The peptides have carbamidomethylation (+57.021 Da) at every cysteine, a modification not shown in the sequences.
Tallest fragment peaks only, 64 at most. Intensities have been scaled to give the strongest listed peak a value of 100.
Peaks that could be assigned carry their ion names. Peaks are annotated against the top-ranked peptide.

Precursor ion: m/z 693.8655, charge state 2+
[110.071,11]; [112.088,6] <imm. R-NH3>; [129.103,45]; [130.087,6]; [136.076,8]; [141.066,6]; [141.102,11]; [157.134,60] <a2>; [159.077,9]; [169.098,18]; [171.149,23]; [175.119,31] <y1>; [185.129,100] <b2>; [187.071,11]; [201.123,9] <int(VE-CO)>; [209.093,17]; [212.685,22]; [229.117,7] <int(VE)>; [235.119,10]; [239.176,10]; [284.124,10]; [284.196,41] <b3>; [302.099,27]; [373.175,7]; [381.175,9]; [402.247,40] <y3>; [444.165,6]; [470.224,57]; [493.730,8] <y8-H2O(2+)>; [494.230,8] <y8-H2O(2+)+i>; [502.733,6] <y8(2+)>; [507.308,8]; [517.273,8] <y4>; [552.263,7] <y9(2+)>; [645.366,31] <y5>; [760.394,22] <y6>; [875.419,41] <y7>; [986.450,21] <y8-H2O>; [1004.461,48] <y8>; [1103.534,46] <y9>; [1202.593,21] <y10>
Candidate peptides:
1. ALVVEDDKDLNR [very high, 99%]
PTMs: none
Molecular formula: C58H99N17O22
Precursor error: +1.0 ppm
Bonds covered: 9 of 11
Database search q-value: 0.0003
Observed mass: 1385.716 Da

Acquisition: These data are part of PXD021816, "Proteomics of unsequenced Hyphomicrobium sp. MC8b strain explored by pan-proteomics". The sample was sourced from Hyphomicrobium sp. MC8b. Experimental condition: strain: MC8b; material: cells; medium: mineral minimal medium; time: exponential phase; genome: PRJEB40967. Digest: trypsin. The instrument in this experiment was Q Exactive HF.